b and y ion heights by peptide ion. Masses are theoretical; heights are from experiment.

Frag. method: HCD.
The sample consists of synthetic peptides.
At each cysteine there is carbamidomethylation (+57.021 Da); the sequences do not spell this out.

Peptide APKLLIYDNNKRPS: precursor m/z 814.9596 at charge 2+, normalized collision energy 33
169.097;21.0[b2] 203.103;7.0[y2] 297.192;39.0[b3] 359.204;9.0[y3] 410.276;72.0[b4] 487.299;6.0[y4] 497.241;3.0[y8++] 523.360;45.0[b5]
601.342;6.0[y5] 610.325;6.0[y10++] 636.444;28.0[b6] 666.867;6.0[y11++] 713.912;8.0[b12++] 715.385;43.0[y6] 730.915;16.0[y12++] 762.438;2.0[b13++]
779.441;25.0[y13++] 799.508;4.0[b7] 830.411;27.0[y7] 914.535;4.0[b8] 993.475;100.0[y8] 1106.559;87.0[y9] 1219.643;83.0[y10] 1332.727;45.0[y11]
1460.822;12.0[y12]

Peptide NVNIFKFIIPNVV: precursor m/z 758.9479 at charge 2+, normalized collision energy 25
118.086;3.0[y1] 214.119;24.0[b2] 217.155;15.0[y2] 328.162;11.0[b3] 428.250;100.0[y4] 441.246;15.0[b4] 541.334;15.0[y5] 588.314;9.0[b5]
593.853;5.0[b10++] 700.408;14.0[b12++] 863.477;9.0[b7] 929.582;6.0[y8] 976.561;24.0[b8] 1076.650;12.0[y9] 1089.646;85.0[b9] 1186.698;5.0[b10]
1300.741;9.0[b11] 1303.777;9.0[y11]

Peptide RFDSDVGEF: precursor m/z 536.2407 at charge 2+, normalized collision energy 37
166.086;57.0[y1] 304.177;2.0[b2] 419.204;13.0[b3] 506.236;3.0[b4] 621.263;100.0[b5] 720.331;13.0[b6] 777.353;37.0[b7] 906.395;22.0[b8]

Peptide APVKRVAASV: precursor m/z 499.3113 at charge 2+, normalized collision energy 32
118.086;8.0[y1] 169.097;22.0[b2] 205.118;24.0[y2] 268.166;6.0[b3] 276.155;2.0[y3] 276.684;1.0[b5++] 326.219;6.0[b6++] 361.737;24.0[b7++]
365.732;3.0[y7++] 397.256;15.0[b8++] 415.266;7.0[y8++] 440.772;20.0[b9++] 463.793;100.0[y9++] 552.362;3.0[b5] 602.362;13.0[y6] 651.430;6.0[b6]
722.467;17.0[b7] 730.457;49.0[y7] 793.504;17.0[b8] 829.525;50.0[y8] 880.536;7.0[b9] 926.578;12.0[y9]

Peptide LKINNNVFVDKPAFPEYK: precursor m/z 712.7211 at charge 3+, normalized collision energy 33
147.113;33.0[y1] 242.186;35.0[b2] 310.176;71.0[y2] 349.203;4.0[b6++] 355.270;19.0[b3] 398.737;3.0[b7++] 426.219;15.0[y7++] 439.219;6.0[y3]
469.313;5.0[b4] 490.266;8.0[y8++] 536.271;100.0[y4] 547.779;3.0[y9++] 583.356;4.0[b5] 597.314;5.0[y10++] 683.340;26.0[y5] 697.399;12.0[b6]
754.377;12.0[y6] 777.404;5.0[y13++] 796.468;17.0[b7] 851.430;90.0[y7] 891.446;10.0[y15++] 943.536;10.0[b8] 947.989;9.0[y16++] 979.525;15.0[y8]
1042.604;6.0[b9] 1094.552;24.0[y9] 1157.631;10.0[b10] 1193.620;17.0[y10] 1340.688;23.0[y11]

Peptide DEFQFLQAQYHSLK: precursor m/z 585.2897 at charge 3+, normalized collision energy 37
147.113;45.0[y1] 245.077;100.0[b2] 260.197;19.0[y2] 347.229;33.0[y3] 392.145;15.0[b3] 484.288;45.0[y4] 544.298;10.0[y9++] 647.351;39.0[y5]
667.272;12.0[b5] 775.410;14.0[y6] 846.447;68.0[y7] 974.505;27.0[y8] 1087.589;20.0[y9] 1234.658;14.0[y10]

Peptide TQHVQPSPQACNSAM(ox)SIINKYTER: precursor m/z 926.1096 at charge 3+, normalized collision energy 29
175.119;20.8[y1] 230.114;12.5[b2] 367.172;100.0[b3] 405.209;20.8[y3] 466.241;62.5[b4] 568.273;20.8[y4] 594.299;75.0[b5] 671.345;8.3[y11++]
696.367;12.5[y5] 753.841;8.3[b14++] 778.384;16.7[b7] 810.410;29.2[y6] 923.495;37.5[y7] 999.972;16.7[y17++] 1003.496;12.5[b9] 1036.579;8.3[y8]
1074.533;8.3[b10] 1092.015;33.3[y19++] 1123.611;29.2[y9] 1156.044;12.5[y20++] 1205.578;8.3[y21++] 1270.646;8.3[y10] 1341.683;8.3[y11] 1428.715;8.3[y12]

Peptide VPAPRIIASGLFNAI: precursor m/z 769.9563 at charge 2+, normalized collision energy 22
197.128;2.0[b2] 203.139;3.0[y2] 268.166;3.0[b3] 317.182;8.0[y3] 464.250;6.0[y4] 481.793;1.0[b10++] 538.335;7.0[b11++] 611.869;13.0[b12++]
636.377;3.0[y12++] 668.890;49.0[b13++] 704.409;100.0[b14++] 720.422;7.0[y14++] 721.388;3.0[y7] 747.488;7.0[b7] 792.425;3.0[y8] 818.525;6.0[b8]
905.557;4.0[b9] 962.578;2.0[b10] 1075.662;14.0[b11] 1222.731;13.0[b12] 1271.747;3.0[y12] 1336.774;2.0[b13] 1342.784;1.0[y13]

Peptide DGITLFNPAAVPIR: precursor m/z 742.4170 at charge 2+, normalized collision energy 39
173.056;4.0[b2] 175.119;20.0[y1] 286.140;11.0[b3] 288.203;1.0[y2] 362.229;4.0[y7++] 385.256;48.0[y3] 387.187;16.0[b4] 484.324;12.0[y4]
500.271;5.0[b5] 555.361;10.0[y5] 626.398;8.0[y6] 647.340;2.0[b6] 723.451;100.0[y7] 837.494;49.0[y8] 984.562;60.0[y9] 1097.647;20.0[y10]
1198.694;17.0[y11]

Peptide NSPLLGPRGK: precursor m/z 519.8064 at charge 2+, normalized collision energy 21
202.082;14.0[b2] 299.135;2.0[b3] 412.219;5.0[b4] 419.269;100.0[y8++] 457.288;4.0[y4] 462.785;10.0[y9++] 514.310;26.0[y5] 525.303;8.0[b5]
627.394;8.0[y6] 740.478;2.0[y7] 837.531;22.0[y8]

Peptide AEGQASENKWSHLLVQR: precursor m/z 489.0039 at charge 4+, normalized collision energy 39
175.119;43.0[y1] 201.087;42.0[b2] 258.108;2.0[b3] 303.178;20.0[y2] 383.240;17.0[y6++] 386.167;1.0[b4] 402.246;48.0[y3] 426.756;7.0[y7++]
427.579;2.0[y10+++] 457.204;1.0[b5] 499.604;4.0[y12+++] 515.330;100.0[y4] 519.796;9.0[y8++] 523.283;3.0[y13+++] 551.252;1.0[b10++] 583.843;10.0[y9++]
628.414;80.0[y5] 640.865;12.0[y10++] 705.386;6.0[y11++] 748.902;13.0[y12++] 765.473;36.0[y6] 784.421;13.0[y13++] 852.505;74.0[y7] 915.417;2.0[b9]
1038.584;48.0[y8] 1166.679;5.0[y9] 1280.722;2.0[y10]

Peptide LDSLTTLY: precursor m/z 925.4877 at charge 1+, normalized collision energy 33
182.081;5.0[y1] 229.118;40.0[b2] 295.165;33.0[y2] 316.150;100.0[b3] 429.234;27.0[b4] 530.282;16.0[b5] 631.330;14.0[b6] 744.414;4.0[b7]

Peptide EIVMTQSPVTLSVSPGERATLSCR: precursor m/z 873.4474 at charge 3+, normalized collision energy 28
175.119;10.9[y1] 243.134;37.0[b2] 342.202;23.9[b3] 473.243;6.5[b4] 574.291;8.7[b5] 617.304;6.5[y11++] 710.354;10.9[y13++] 766.896;4.3[y14++]
789.381;6.5[b7] 817.420;17.4[y15++] 915.481;100.0[y17++] 958.997;73.9[y18++] 1023.026;45.7[y19++] 1073.550;63.0[y20++] 1139.070;41.3[y21++] 1188.604;26.1[y22++]